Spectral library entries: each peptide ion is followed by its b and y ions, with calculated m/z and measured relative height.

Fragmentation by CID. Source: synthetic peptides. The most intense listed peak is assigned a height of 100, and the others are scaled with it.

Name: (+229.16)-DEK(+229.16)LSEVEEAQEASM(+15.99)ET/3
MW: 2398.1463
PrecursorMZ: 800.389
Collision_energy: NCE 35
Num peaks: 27
345.1971 15 b1
396.1435 3 y3
416.2525 3 b3^2
472.7945 5 b4^2
474.2397 2 b2
483.1755 7 y4
516.3105 5 b5^2
554.2126 4 y5
580.8318 10 b6^2
630.3660 15 b7^2
683.2552 12 y6
694.8873 27 b8^2
759.4086 47 b9^2
811.3138 4 y7
831.4976 2 b3
858.9564 53 b11^2
882.3510 8 y8
923.4777 62 b12^2
958.9963 100 b13^2
963.4642 1 y15^2
1002.5123 29 b14^2
1011.3936 6 y9
1027.9855 4 y16^2
1076.0300 30 b15^2
1140.4362 6 y10
1160.6564 1 b6
1239.5045 2 y11

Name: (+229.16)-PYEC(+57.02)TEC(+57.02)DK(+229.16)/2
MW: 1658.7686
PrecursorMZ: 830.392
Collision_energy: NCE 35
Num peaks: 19
327.2230 5 b1
376.2757 86 y1
490.2863 25 b2
491.3027 14 y2
521.2308 2 y6^2
585.7521 8 y7^2
619.3289 42 b3
651.3333 30 y3
667.2838 3 y8^2
779.3596 19 b4
780.3759 29 y4
880.4072 10 b5
881.4236 18 y5
1009.4498 26 b6
1041.4542 33 y6
1169.4805 8 b7
1170.4968 21 y7
1284.5074 100 b8
1333.5602 7 y8

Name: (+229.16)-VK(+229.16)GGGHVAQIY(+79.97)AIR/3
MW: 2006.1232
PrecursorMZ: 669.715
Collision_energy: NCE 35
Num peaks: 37
288.2030 3 y2
301.6385 4 y4^2
329.2386 6 b1
343.7519 3 b2^2
358.1806 2 y5^2
359.2401 6 y3
372.2626 3 b3^2
400.7733 4 b4^2
422.2098 2 y6^2
429.2841 9 b5^2
497.8135 100 b6^2
507.2626 2 y8^2
547.3478 81 b7^2
575.7921 6 y9^2
582.8663 39 b8^2
602.2698 17 y4
604.3028 3 y10^2
632.8135 15 y11^2
646.8956 46 b9^2
661.3243 10 y12^2
686.4965 3 b2
703.4376 11 b10^2
715.3539 11 y5
743.5180 5 b3
800.5394 8 b4
824.9525 25 b11^2
839.9532 15 y13^2
857.5609 3 b5
860.4710 23 b12^2
914.4495 57 y7
917.0131 24 b13^2
994.6198 3 b6
1013.5179 17 y8
1150.5769 2 y9
1164.7253 2 b8
1264.6198 2 y11
1321.6412 2 y12

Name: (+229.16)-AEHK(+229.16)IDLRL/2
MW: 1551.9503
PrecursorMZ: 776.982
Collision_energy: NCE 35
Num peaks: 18
288.2030 16 y2
301.2073 1 b1
401.2871 63 y3
430.2499 5 b2
516.3140 2 y4
562.3611 5 y7^2
567.3088 2 b3
576.8425 8 b6^2
629.3981 1 y5
633.3845 2 b7^2
711.4351 19 b8^2
924.5667 3 b4
986.6560 2 y6
1037.6508 3 b5
1123.7148 6 y7
1152.6777 100 b6
1252.7574 1 y8
1265.7618 1 b7

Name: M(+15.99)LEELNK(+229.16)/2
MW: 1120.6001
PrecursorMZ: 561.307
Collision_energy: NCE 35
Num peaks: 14
261.1267 24 b2
366.7263 1 y4^2
376.2757 52 y1
390.1693 28 b3
431.2476 8 y5^2
487.7896 6 y6^2
490.3187 100 y2
519.2119 48 b4
603.4027 41 y3
632.2960 38 b5
732.4453 49 y4
746.3389 16 b6
861.4879 35 y5
974.5720 1 y6

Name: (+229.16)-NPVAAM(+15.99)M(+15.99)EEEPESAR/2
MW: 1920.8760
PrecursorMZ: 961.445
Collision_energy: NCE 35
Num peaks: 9
344.2131 50 b1
540.3343 25 b3
559.2834 100 y5
611.3714 50 b4
682.4086 25 b5
688.3260 50 y6
817.3687 25 y7
1363.6072 50 b10
1578.6775 50 y14

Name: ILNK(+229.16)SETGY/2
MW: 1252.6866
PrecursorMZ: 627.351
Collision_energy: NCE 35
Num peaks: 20
182.0812 4 y1
227.1754 9 b2
239.1026 8 y2
340.1503 41 y3
341.2183 7 b3
457.2451 1 y6^2
457.7791 5 b6^2
469.1929 6 y4
508.3029 51 b7^2
514.2665 41 y7^2
536.8137 93 b8^2
556.2249 19 y5
570.8085 17 y8^2
698.4763 33 b4
785.5082 16 b5
913.4828 15 y6
914.5508 100 b6
1015.5985 9 b7
1027.5258 26 y7
1072.6200 1 b8

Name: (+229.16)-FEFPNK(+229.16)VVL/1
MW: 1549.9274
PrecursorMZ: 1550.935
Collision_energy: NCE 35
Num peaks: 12
506.2812 6 b2
653.3496 11 b3
687.4966 3 y4
750.4024 1 b4
801.5396 2 y5
864.4453 4 b5
898.5923 40 y6
1045.6608 26 y7
1174.7034 14 y8
1221.7032 62 b6
1320.7716 100 b7
1419.8401 96 b8

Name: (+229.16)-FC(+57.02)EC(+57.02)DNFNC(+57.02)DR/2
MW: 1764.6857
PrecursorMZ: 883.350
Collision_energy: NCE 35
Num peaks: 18
377.2386 9 b1
450.1765 2 y3
537.2693 9 b2
564.2195 5 y4
666.3119 19 b3
711.2879 6 y5
825.3308 100 y6
826.3425 26 b4
940.3577 9 y7
941.3694 100 b5
1055.4124 13 b6
1100.3884 17 y8
1202.4808 12 b7
1229.4310 6 y9
1316.5237 8 b8
1389.4617 16 y10
1476.5543 2 b9
1591.5813 33 b10

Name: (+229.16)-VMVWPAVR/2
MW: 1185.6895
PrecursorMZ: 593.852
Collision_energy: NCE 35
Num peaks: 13
175.1190 11 y1
274.1874 2 y2
329.2386 36 b1
442.2773 23 y4
460.2791 32 b2
559.3475 63 b3
628.3566 33 y5
727.4250 30 y6
745.4268 85 b4
842.4796 3 b5
858.4655 100 y7
913.5167 39 b6
1012.5851 37 b7

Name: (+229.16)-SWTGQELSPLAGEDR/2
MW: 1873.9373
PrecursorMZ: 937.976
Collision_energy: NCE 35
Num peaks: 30
290.1459 16 y2
317.2022 18 b1
419.1885 2 y3
422.7116 2 y8^2
476.2100 14 y4
503.2816 27 b2
547.2471 13 y5
604.3292 26 b3
660.3311 7 y6
661.3507 16 b4
686.8388 2 y13^2
757.3839 76 y7
779.8784 1 y14^2
789.4092 40 b5
844.4159 61 y8
918.4518 100 b6
957.5000 64 y9
1031.5359 61 b7
1086.5426 25 y10
1118.5680 88 b8
1214.6012 10 y11
1215.6207 6 b9
1271.6227 60 y12
1328.7048 26 b10
1372.6703 46 y13
1399.7419 22 b11
1456.7633 5 b12
1558.7496 25 y14
1585.8059 22 b13
1700.8329 45 b14